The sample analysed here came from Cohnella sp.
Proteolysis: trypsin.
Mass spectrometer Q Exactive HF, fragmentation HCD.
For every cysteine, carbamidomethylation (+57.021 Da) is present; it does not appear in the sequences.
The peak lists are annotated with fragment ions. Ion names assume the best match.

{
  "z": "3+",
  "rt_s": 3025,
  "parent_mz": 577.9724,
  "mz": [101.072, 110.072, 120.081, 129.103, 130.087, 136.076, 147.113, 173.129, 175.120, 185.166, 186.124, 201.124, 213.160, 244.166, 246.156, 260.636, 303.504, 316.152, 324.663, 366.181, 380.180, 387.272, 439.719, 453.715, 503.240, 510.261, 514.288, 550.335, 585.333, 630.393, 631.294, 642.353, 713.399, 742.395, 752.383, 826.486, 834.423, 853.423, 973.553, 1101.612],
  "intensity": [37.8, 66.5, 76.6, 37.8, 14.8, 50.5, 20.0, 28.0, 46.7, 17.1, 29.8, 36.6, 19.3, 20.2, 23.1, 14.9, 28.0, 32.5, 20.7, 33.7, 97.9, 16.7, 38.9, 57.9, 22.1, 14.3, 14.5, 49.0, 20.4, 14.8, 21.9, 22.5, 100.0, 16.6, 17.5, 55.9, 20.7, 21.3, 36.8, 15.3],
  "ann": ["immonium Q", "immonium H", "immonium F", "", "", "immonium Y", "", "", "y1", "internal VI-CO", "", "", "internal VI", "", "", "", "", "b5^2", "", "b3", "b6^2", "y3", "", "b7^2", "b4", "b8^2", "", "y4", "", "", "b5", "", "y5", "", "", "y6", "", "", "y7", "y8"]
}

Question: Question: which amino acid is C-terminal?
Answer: Residue: arginine (R).

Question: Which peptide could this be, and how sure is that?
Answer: HLDHQQFLYYVIR
Chance of being right: 99%

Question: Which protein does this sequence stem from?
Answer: Sporulation protein YhbH (yhbH, A0ABT6TD60, Cohnella hashimotonis), residues 349 to 361.